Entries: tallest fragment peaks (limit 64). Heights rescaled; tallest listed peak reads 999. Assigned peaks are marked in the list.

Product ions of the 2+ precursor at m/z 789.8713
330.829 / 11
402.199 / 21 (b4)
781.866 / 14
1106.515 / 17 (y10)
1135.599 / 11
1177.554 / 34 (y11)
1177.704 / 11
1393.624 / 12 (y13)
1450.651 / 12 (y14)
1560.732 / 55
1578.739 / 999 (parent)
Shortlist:
  KGTDASSDTQEAVNR (90%)
Error: -0.1 ppm | Matched intensity: 92% | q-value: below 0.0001 | Protein: DNA-directed RNA polymerase I subunit RPA34 (Polr1g, Q76KJ5) | Position in protein: 181-195 | Protein's organism: Mus musculus | Residues the ladder does not order: T3-D4, S6-R15

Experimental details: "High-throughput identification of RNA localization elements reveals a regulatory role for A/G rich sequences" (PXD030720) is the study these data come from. The sample material stems from Mus musculus. The sample: material: RNA pull-down eluate from differentiated neuronal cell lysate; extract: desthiobiotinylated RNA affinity purification. The digest was prepared with trypsin. Run on Q Exactive HF. The peak lists were processed by MaxQuant, which moves fragments of known charge to their 1+ m/z.